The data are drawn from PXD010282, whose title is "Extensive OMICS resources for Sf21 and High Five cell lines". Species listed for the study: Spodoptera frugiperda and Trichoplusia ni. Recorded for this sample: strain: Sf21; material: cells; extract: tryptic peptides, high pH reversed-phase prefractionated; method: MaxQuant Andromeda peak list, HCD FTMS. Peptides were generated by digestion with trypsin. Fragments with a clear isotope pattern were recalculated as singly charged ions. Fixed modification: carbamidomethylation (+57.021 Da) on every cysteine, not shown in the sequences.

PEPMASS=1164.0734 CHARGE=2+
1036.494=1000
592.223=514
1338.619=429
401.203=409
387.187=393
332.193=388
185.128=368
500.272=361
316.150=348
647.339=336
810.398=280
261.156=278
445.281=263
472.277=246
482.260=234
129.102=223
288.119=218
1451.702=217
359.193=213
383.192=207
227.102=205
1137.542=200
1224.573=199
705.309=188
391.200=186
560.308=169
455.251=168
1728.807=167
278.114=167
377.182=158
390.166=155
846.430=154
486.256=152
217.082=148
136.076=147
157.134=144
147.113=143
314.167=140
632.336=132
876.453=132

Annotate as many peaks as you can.
y1-H2O 129.102
immonium Y 136.076
y1 147.113
a2 157.134
b2 185.128
internal TD 217.082
internal PE 227.102
y2 261.156
internal NY 278.114
internal ATD 288.119
internal TDV 316.150
y3 332.193
internal VNY 377.182
b4-H2O 383.192
internal ATDV 387.187
internal PEY 390.166
internal NYI 391.200
b4 401.203
y4 445.281
a5 472.277
b5-H2O 482.260
b5 500.272
y5 560.308
internal PEYSD 592.223
y6 647.339
internal PEYSDI 705.309
y7 810.398
b8 876.453
y9 1036.494
y10 1137.542
y11 1224.573
y12 1338.619
y13 1451.702
y15 1728.807

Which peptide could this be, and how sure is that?
  LATDVVNYINSTPEYSDIANK [almost certain]

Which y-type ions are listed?
y1, y2, y3, y4, y5, y6, y7, y9, y10, y11, y12, y13 and y15.

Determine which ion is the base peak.
At m/z 1036.494: y9, corresponding to the last 9 residues (PEYSDIANK), charge 1+.

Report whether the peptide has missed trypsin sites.
No site was missed.